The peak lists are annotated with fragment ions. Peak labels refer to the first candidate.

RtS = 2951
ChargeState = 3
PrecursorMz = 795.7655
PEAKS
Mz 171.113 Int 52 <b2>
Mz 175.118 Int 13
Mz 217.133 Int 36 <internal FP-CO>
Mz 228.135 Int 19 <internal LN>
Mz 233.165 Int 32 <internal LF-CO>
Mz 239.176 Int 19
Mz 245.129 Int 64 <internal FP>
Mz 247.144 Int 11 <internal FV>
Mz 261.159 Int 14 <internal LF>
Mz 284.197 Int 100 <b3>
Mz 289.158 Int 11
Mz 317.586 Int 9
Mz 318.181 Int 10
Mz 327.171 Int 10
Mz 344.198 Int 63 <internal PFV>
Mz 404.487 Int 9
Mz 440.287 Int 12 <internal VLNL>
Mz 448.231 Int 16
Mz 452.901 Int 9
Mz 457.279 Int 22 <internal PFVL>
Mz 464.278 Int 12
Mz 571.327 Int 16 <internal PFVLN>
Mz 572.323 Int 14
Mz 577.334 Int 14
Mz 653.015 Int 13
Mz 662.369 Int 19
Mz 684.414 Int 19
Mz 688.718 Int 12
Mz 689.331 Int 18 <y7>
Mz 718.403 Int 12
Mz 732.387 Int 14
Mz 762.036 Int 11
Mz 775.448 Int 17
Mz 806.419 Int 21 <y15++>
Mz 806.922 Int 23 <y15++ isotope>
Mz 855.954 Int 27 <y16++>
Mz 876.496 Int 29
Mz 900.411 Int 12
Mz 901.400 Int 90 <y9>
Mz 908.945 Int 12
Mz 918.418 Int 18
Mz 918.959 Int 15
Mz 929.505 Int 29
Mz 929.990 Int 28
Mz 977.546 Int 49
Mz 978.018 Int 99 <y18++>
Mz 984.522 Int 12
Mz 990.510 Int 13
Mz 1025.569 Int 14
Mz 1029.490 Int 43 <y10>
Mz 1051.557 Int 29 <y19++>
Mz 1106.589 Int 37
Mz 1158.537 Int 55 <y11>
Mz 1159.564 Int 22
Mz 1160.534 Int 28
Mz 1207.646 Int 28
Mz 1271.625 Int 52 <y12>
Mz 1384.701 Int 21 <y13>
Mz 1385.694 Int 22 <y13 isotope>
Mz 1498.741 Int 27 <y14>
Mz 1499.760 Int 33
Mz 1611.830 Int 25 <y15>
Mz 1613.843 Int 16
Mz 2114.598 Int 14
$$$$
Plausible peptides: {"GLLFPFVLNLLEKPDRGEEGAA": "99%"}
Theoretical neutral mass: 2384.2740 Da
Share of listed intensity explained: 60%
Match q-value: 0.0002
Observed mass: 2384.275 Da

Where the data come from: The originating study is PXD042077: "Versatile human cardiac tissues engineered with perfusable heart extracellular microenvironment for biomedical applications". Species: Sus scrofa domesticus. Recorded for this sample: material: decellularized heart extracellular matrix hydrogel. The protein sample was treated with trypsin for digestion. These are HCD spectra acquired on Q Exactive HF.